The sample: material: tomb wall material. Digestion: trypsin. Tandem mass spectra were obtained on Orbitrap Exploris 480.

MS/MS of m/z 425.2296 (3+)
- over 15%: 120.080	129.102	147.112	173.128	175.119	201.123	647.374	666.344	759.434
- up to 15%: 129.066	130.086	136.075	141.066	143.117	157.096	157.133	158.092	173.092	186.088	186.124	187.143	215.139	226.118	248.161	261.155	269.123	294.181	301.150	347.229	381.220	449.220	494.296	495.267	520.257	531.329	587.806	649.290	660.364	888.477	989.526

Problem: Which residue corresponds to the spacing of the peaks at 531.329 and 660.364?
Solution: The gap equals 129.035 and corresponds to glutamate (E), which has a residue mass of 129.043.

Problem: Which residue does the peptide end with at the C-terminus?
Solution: Arginine, i.e. R.

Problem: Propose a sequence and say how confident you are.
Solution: VGGATEVEVKER
Estimated confidence: confident, 99%

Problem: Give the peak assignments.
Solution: 129.102 is a2; 157.096 is b2; 158.092 is y1-NH3; 175.119 is y1; 186.088 is int GGA; 186.124 is a3; 495.267 is y8++; 531.329 is y4; 587.806 is y11++; 660.364 is y5; 759.434 is y6; 888.477 is y7; 989.526 is y8

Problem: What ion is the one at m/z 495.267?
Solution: Identity of m/z 495.267: y8++ - the last 8 residues (TEVEVKER), charge 2+.